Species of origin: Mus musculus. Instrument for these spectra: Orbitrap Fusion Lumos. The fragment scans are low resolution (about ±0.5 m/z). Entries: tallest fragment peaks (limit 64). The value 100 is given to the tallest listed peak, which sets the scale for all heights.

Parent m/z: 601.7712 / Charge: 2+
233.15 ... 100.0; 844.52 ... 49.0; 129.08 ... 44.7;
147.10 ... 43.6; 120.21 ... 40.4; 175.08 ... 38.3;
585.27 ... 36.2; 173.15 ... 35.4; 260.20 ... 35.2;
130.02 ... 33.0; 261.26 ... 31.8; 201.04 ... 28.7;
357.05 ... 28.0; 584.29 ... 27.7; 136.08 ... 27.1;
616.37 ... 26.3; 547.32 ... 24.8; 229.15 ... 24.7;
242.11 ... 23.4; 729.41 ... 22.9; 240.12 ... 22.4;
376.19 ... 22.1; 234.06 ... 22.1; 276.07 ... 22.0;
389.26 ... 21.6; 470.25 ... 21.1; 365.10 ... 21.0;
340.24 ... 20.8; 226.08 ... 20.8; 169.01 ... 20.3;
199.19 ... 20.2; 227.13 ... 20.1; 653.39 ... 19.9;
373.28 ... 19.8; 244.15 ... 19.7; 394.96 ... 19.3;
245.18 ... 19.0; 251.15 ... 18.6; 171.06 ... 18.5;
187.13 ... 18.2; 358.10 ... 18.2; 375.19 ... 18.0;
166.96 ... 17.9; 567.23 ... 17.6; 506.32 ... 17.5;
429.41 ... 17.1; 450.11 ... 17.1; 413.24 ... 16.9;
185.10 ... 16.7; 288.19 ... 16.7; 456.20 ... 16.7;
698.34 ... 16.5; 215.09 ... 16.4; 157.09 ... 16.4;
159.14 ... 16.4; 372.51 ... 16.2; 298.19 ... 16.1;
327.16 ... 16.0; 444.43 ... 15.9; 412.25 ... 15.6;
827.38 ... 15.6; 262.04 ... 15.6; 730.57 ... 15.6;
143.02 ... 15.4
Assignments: y1 +K 147.10, y2 +I 260.20, y3 +D 375.19, y5 +GD 547.32, y7 +LS[+79.9663] 827.38, b3 +FID 376.19, y1-H2O 129.08, y6-H3PO4 616.37, y7-H3PO4 729.41, y8-H3PO4 844.52, a2 233.15
Possible sequences:
1. FIDLS[+79.9663]GDDIK [very strong]
Modifications: phosphorylation on S5
Chemical formula: C50H80N11O21P
Calculated mass: 1201.5268 Da
Intensity explained: 26%
Backbone bonds with an ion: 5 of 9
Protein match: Synapse differentiation-inducing gene protein 1 (Syndig1, A2ANU3)
Position in protein: 133-142
Protein's organism: Mus musculus
Measured neutral mass: 1201.528 Da
Stretches of unproven order: F1-D3, L4-S5, G6-D7